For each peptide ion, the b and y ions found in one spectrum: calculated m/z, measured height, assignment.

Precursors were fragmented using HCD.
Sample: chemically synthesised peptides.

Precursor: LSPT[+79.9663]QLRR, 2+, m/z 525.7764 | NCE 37
175.119 100.0 (y1)
201.123 28.0 (b2)
286.685 39.0 (y4^2)
331.220 7.0 (y2)
444.304 10.0 (y3)
469.234 15.0 (y7^2)
572.363 23.0 (y4)
850.430 9.0 (y6)

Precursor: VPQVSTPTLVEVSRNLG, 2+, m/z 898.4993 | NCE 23
325.187 30.0 (b3)
424.255 40.0 (b4)
511.287 10.0 (b5)
612.335 20.0 (b6)
774.410 20.0 (y7)
800.439 10.0 (y15^2)
848.965 100.0 (y16^2)
860.983 20.0 (b16^2)
873.479 10.0 (y8)
1184.663 80.0 (y11)
1285.711 20.0 (y12)
1372.743 50.0 (y13)
1471.812 20.0 (y14)

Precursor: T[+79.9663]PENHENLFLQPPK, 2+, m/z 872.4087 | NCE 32
147.113 2.0 (y1)
244.166 16.0 (y2)
341.218 100.0 (y3)
469.277 4.0 (y4)
582.361 2.0 (y5)
611.833 3.0 (y10^2)
668.854 14.0 (y11^2)
729.429 3.0 (y6)
733.375 1.0 (y12^2)
781.902 17.0 (y13^2)
842.513 1.0 (y7)
956.556 4.0 (y8)
1085.599 5.0 (y9)
1336.701 8.0 (y11)
1403.599 2.0 (b11)

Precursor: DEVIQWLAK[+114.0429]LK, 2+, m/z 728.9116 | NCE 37
147.113 6.0 (y1)
245.077 100.0 (b2)
260.197 7.0 (y2)
344.145 47.0 (b3)
457.229 4.0 (b4)
502.335 20.0 (y3)
573.372 27.0 (y4)
686.456 24.0 (y5)
771.367 2.0 (b6)
872.535 30.0 (y6)
1000.594 18.0 (y7)
1113.678 11.0 (y8)
1212.746 2.0 (y9)

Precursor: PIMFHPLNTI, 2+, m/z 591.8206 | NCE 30
132.102 15.0 (y1)
211.144 100.0 (b2)
233.150 40.0 (y2)
313.660 7.0 (b5^2)
342.185 21.0 (b3)
347.193 10.0 (y3)
362.186 4.0 (b6^2)
418.728 17.0 (b7^2)
475.749 60.0 (b8^2)
489.253 13.0 (b4)
526.273 25.0 (b9^2)
543.294 5.0 (y9^2)
557.329 89.0 (y5)
626.312 75.0 (b5)
694.388 17.0 (y6)
723.365 11.0 (b6)
836.449 26.0 (b7)
950.492 27.0 (b8)
972.497 97.0 (y8)
1051.539 12.0 (b9)
1085.581 32.0 (y9)

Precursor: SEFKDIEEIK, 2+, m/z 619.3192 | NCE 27
147.113 32.0 (y1)
217.082 39.0 (b2)
260.197 48.0 (y2)
364.150 7.0 (b3)
389.239 8.0 (y3)
437.748 9.0 (y7^2)
489.724 3.0 (b8^2)
492.245 3.0 (b4)
511.282 100.0 (y8^2)
518.282 8.0 (y4)
575.803 6.0 (y9^2)
607.272 13.0 (b5)
631.366 16.0 (y5)
720.356 8.0 (b6)
746.393 49.0 (y6)
849.399 9.0 (b7)
874.488 28.0 (y7)
978.441 31.0 (b8)
1021.556 30.0 (y8)
1091.526 13.0 (b9)

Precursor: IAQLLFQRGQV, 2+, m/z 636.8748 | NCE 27
118.086 19.0 (y1)
185.128 18.0 (b2)
313.187 80.0 (b3)
426.271 41.0 (b4)
459.267 18.0 (y4)
539.355 17.0 (b5)
544.814 16.0 (y9^2)
587.326 38.0 (y5)
686.424 5.0 (b6)
734.394 100.0 (y6)
847.478 75.0 (y7)
960.562 50.0 (y8)
970.583 7.0 (b8)
1027.605 9.0 (b9)
1088.621 16.0 (y9)
1159.658 12.0 (y10)

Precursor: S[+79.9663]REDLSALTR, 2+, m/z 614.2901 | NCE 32
175.119 60.0 (y1)
276.167 6.0 (y2)
389.251 10.0 (y3)
460.288 11.0 (y4)
530.791 100.0 (y9^2)
547.320 38.0 (y5)
660.404 87.0 (y6)
775.431 33.0 (y7)
904.473 55.0 (y8)

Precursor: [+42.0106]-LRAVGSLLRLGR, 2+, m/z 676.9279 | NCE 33
175.119 7.0 (y1)
232.140 1.0 (y2)
312.203 8.0 (b2)
345.224 3.0 (y3)
383.240 2.0 (b3)
482.309 2.0 (b4)
504.819 5.0 (b9^2)
521.330 2.0 (y10^2)
561.361 2.0 (b10^2)
589.872 13.0 (b11^2)
599.381 100.0 (y11^2)
626.362 2.0 (b6)
739.446 3.0 (b7)
814.526 1.0 (y7)
852.530 2.0 (b8)
871.547 2.0 (y8)
1041.653 3.0 (y10)
1197.754 1.0 (y11)

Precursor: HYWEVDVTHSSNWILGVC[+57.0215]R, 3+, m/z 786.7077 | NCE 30
175.119 26.6 (y1)
301.130 100.0 (b2)
335.150 10.9 (y2)
358.164 50.0 (b5^2)
487.209 7.8 (b3)
491.239 29.7 (y4)
604.324 32.8 (y5)
664.830 14.1 (y11^2)
715.354 9.4 (y12^2)
717.408 40.6 (y6)
764.888 7.8 (y13^2)
821.358 14.1 (b13^2)
830.347 14.1 (b6)
871.936 10.9 (y15^2)
903.487 28.1 (y7)
929.415 7.8 (b7)
936.457 10.9 (y16^2)
1017.530 9.4 (y8)
1029.497 57.8 (y17^2)
1030.463 23.4 (b8)
1104.562 56.2 (y9)
1111.028 10.9 (y18^2)
1191.594 48.4 (y10)
1328.653 10.9 (y11)